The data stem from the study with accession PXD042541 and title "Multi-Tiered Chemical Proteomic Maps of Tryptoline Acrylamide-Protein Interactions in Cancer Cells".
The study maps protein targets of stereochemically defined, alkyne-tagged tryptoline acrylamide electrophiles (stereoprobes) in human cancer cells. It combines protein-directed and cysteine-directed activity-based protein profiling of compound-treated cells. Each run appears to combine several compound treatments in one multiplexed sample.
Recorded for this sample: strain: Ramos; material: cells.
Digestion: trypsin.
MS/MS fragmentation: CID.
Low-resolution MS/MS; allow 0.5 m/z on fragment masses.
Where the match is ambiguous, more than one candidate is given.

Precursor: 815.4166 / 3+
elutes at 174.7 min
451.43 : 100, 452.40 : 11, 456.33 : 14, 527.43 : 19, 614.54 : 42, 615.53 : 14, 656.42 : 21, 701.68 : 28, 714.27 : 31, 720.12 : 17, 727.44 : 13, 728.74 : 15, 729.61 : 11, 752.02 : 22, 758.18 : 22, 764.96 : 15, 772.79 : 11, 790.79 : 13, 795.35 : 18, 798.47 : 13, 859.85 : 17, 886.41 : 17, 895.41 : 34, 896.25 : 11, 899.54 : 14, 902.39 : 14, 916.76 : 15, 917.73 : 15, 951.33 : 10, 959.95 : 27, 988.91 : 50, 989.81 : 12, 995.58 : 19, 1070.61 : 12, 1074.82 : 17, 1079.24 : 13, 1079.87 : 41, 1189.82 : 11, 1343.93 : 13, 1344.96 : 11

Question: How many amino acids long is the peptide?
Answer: It contains 19 residues.

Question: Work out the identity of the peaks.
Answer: y1 = 451.43 | y2 = 614.54 | y3 = 701.68 | y11++ = 795.35 | y12++ = 859.85 | y13++ = 895.41 | y14++ = 959.95 | y17++ = 1079.24 | b4 = 456.33 | b5 = 527.43 | b6 = 656.42 | b7 = 727.44 | b12 = 1343.93 | y5-H2O = 899.54 | b13-H2O++ = 720.12 | b18-H2O++ or y6 = 988.91 | y1 isotope = 452.40 | y2 isotope = 615.53 | b12 isotope = 1344.96

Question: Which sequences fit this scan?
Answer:
1) [Acetyl]-MNPAAEAEFNILLATDSYK[TMTpro] (near certain)

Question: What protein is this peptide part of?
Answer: Nicotinamide phosphoribosyltransferase (NAMPT, P43490), residues 1 to 19.

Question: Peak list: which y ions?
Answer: y1, y2, y3, y11, y12, y13, y14 and y17.

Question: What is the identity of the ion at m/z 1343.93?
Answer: You are looking at b12 at m/z 1343.93, which corresponds to the first 12 residues (MNPAAEAEFNIL), charge 1+.

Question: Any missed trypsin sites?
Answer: No.